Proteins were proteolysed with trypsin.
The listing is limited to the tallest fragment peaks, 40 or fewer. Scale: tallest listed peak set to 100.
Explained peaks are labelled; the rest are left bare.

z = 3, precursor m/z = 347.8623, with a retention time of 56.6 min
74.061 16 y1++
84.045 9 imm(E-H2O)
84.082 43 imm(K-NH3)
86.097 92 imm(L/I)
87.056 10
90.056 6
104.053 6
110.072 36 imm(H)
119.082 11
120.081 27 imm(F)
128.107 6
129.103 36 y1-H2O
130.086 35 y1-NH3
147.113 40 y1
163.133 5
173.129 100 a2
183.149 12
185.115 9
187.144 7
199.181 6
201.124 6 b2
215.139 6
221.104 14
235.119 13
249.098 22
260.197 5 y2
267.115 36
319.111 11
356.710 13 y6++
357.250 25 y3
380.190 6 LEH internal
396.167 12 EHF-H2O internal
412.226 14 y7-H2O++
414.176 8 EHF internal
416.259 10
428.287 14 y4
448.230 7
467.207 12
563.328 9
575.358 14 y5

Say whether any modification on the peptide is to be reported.
No, there is none to report.

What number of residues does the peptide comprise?
It has 9 residues.

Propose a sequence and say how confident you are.
SLEHFAPIK
Certainty: secure, 99%